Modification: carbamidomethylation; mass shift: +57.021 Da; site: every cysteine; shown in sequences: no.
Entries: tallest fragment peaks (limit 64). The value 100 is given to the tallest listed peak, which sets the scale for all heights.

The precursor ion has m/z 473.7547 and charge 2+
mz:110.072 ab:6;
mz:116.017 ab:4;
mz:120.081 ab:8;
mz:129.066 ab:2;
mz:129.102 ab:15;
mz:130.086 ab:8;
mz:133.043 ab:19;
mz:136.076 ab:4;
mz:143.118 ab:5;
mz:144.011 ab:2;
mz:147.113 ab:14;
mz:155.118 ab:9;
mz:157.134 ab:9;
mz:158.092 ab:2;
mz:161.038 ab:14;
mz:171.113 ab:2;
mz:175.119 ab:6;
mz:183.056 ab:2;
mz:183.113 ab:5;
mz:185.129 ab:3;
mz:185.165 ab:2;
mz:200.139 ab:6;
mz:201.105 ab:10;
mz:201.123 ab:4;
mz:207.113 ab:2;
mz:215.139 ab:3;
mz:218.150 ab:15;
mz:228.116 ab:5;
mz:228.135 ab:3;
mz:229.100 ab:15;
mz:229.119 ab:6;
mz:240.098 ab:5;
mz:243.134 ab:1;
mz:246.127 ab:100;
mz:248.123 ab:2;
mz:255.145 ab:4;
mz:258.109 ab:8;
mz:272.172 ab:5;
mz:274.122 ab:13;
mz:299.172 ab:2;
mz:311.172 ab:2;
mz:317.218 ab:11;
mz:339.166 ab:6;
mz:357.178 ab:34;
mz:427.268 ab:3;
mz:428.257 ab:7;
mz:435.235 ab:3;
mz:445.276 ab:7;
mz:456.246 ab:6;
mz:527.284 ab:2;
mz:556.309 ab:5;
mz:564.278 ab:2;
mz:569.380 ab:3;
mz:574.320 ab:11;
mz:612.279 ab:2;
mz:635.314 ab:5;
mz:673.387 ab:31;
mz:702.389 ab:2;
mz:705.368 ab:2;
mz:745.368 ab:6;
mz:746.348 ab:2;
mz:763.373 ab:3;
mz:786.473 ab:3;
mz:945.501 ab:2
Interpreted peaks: 147.113 is y1, 218.150 is y2, 317.218 is y3, 445.276 is y4, 574.320 is y5, 673.387 is y6, 786.473 is y7, 274.122 is b2, 129.102 is y1-H2O, 130.086 is y1-NH3, 200.139 is y2-H2O, 201.123 is y2-NH3, 427.268 is y4-H2O, 556.309 is y5-H2O, 612.279 is b5-H2O, 133.043 is a1, 246.127 is a2, 143.118 is int. VA-CO, 171.113 is int. VA, 228.135 is int. QV, 229.119 is int. VE, 240.098 is int. EQ-H2O, 258.109 is int. EQ, 299.172 is int. QVA, 339.166 is int. VEQ-H2O, 357.178 is int. VEQ, 456.246 is int. VEQV
Putative IDs:
* CIVEQVAK (confident)
Mods: only the fixed ones | Monoisotopic mass: 945.4954 Da | Mass error: -0.5 ppm | Intensity explained: 67% | Bonds covered: 7 of 7 | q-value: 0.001

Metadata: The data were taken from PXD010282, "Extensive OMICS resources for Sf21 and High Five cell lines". Organisms in this study: Spodoptera frugiperda and Trichoplusia ni. Sample conditions: strain: Sf21; material: cells; extract: tryptic peptides, high pH reversed-phase prefractionated; method: MaxQuant Andromeda peak list, HCD FTMS. Proteins were subjected to digestion with trypsin. Processing: isotope clusters collapsed and converted to charge 1; other peaks left as measured.